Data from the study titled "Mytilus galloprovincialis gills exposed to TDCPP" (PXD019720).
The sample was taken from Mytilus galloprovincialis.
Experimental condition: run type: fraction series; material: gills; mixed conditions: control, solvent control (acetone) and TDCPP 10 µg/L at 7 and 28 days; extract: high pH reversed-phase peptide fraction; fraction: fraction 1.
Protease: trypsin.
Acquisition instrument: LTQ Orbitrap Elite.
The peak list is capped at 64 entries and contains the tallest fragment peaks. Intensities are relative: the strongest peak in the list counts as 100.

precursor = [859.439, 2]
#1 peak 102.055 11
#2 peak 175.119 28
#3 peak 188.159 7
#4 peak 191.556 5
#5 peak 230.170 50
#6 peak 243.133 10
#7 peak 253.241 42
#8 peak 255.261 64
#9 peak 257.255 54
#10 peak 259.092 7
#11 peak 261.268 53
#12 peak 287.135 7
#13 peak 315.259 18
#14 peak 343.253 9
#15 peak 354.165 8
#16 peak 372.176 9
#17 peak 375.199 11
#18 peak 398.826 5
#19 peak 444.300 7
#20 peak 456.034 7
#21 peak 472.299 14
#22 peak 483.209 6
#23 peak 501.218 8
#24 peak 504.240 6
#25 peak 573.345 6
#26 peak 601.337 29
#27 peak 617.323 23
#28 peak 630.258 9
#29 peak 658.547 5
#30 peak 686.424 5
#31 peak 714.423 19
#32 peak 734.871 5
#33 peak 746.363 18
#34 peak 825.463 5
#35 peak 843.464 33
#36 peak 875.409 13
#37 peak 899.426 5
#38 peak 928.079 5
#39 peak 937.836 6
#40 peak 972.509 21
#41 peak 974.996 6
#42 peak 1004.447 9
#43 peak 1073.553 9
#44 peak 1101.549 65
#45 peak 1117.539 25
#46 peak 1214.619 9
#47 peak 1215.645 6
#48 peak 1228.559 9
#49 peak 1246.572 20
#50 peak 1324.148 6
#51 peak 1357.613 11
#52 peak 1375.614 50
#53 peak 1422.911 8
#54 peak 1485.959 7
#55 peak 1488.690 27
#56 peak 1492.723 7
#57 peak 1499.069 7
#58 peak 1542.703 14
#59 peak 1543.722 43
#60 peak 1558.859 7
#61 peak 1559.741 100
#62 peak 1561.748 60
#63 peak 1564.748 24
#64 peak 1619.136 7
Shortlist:
1. [+229.1629]-IEELEEELEAER - firm
Molecular formula: C70[13C]4H121N16[15N]O29
Cleavages seen: 10 of 11
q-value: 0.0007
Neutral mass: 1716.863 Da
Fragment annotation:
#1 peak 102.055 11 [immonium E]
#2 peak 175.119 28 [y1]
#3 peak 188.159 7 [?]
#4 peak 191.556 5 [?]
#5 peak 230.170 50 [cleaved tag]
#6 peak 243.133 10 [?]
#7 peak 253.241 42 [?]
#8 peak 255.261 64 [?]
#9 peak 257.255 54 [?]
#10 peak 259.092 7 [?]
#11 peak 261.268 53 [?]
#12 peak 287.135 7 [y2-NH3]
#13 peak 315.259 18 [a1]
#14 peak 343.253 9 [b1]
#15 peak 354.165 8 [EEL-H2O internal]
#16 peak 372.176 9 [EEL internal]
#17 peak 375.199 11 [y3]
#18 peak 398.826 5 [?]
#19 peak 444.300 7 [a2]
#20 peak 456.034 7 [?]
#21 peak 472.299 14 [b2]
#22 peak 483.209 6 [?]
#23 peak 501.218 8 [EELE internal]
#24 peak 504.240 6 [y4]
#25 peak 573.345 6 [a3]
#26 peak 601.337 29 [b3]
#27 peak 617.323 23 [y5]
#28 peak 630.258 9 [?]
#29 peak 658.547 5 [?]
#30 peak 686.424 5 [a4]
#31 peak 714.423 19 [b4]
#32 peak 734.871 5 [?]
#33 peak 746.363 18 [y6]
#34 peak 825.463 5 [b5-H2O]
#35 peak 843.464 33 [b5]
#36 peak 875.409 13 [y7]
#37 peak 899.426 5 [?]
#38 peak 928.079 5 [?]
#39 peak 937.836 6 [?]
#40 peak 972.509 21 [b6]
#41 peak 974.996 6 [?]
#42 peak 1004.447 9 [y8]
#43 peak 1073.553 9 [a7]
#44 peak 1101.549 65 [b7]
#45 peak 1117.539 25 [y9]
#46 peak 1214.619 9 [b8]
#47 peak 1215.645 6 [?]
#48 peak 1228.559 9 [y10-H2O]
#49 peak 1246.572 20 [y10]
#50 peak 1324.148 6 [?]
#51 peak 1357.613 11 [y11-H2O]
#52 peak 1375.614 50 [y11]
#53 peak 1422.911 8 [?]
#54 peak 1485.959 7 [?]
#55 peak 1488.690 27 [?]
#56 peak 1492.723 7 [?]
#57 peak 1499.069 7 [?]
#58 peak 1542.703 14 [?]
#59 peak 1543.722 43 [?]
#60 peak 1558.859 7 [?]
#61 peak 1559.741 100 [?]
#62 peak 1561.748 60 [?]
#63 peak 1564.748 24 [?]
#64 peak 1619.136 7 [?]